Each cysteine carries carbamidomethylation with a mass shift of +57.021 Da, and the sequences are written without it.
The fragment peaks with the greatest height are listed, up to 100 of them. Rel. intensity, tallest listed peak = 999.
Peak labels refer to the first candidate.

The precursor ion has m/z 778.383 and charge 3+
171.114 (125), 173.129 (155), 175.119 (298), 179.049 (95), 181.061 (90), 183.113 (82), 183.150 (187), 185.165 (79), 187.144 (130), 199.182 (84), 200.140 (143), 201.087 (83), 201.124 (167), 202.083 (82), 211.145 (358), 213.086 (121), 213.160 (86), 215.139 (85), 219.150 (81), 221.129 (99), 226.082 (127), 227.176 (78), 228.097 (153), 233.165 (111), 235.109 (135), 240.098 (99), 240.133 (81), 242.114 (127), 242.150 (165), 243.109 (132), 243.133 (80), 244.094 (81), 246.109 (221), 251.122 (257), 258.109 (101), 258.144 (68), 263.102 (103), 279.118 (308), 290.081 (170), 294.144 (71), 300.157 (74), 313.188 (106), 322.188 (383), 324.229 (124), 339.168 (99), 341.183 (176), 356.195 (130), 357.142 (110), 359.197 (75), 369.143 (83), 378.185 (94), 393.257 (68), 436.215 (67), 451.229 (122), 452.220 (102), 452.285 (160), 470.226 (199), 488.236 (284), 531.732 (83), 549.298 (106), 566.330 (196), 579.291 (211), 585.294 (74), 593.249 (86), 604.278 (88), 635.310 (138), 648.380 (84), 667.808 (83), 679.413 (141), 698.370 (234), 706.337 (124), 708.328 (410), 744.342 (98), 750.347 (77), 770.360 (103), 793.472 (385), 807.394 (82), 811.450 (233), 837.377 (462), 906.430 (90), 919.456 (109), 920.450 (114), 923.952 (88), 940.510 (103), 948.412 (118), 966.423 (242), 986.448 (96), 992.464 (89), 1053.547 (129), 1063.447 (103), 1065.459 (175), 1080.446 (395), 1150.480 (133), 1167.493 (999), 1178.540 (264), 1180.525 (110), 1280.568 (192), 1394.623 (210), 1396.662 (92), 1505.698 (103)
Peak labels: [(175.12, "y1"), (322.19, "y2"), (451.23, "y3"), (579.29, "y4"), (708.33, "y5"), (837.38, "y6"), (966.42, "y7"), (1080.45, "y8"), (1167.49, "y9"), (1280.57, "y10"), (1394.62, "y11"), (246.11, "b3"), (359.20, "b4"), (488.24, "b5"), (585.29, "b6"), (698.37, "b7"), (811.45, "b8"), (1053.55, "b10"), (948.41, "y7-H2O"), (1063.45, "y8-NH3"), (531.73, "y8-H2O++"), (1150.48, "y9-NH3"), (228.10, "b3-H2O"), (341.18, "b4-H2O"), (470.23, "b5-H2O"), (173.13, "internal SL-CO"), (183.11, "internal SL-H2O"), (183.15, "internal PL-CO"), (199.18, "internal LI-CO"), (201.12, "internal SL"), (202.08, "internal SN"), (211.15, "internal PL"), (215.14, "internal LE-CO"), (226.08, "internal NE-H2O"), (227.18, "internal LI"), (240.10, "internal EQ-H2O"), (240.13, "internal GSL-H2O"), (242.15, "internal IQ"), (243.11, "internal QN"), (243.13, "internal LE"), (244.09, "internal NE"), (258.11, "internal EQ"), (258.14, "internal GSL"), (324.23, "internal PLI"), (356.20, "internal IQN"), (452.29, "internal PLIQ"), (566.33, "internal PLIQN"), (679.41, "internal PLIQNL")]
Matches:
1. TGSLEPLIQNLSNEEEQEFR - confident, 99%
Monoisotopic mass: 2332.1183 Da
Backbone bonds with an ion: 17 of 19
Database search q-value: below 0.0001
Stretches of unproven order: T1-S3
Looks chimeric with: MFVLDEADEMLSR/2 at m/z 778.36, with b2 279.12, b3 378.19, y6 750.35, y9 1065.46, y10 1178.54

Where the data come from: The protease used was trypsin. The fragments were produced by HCD.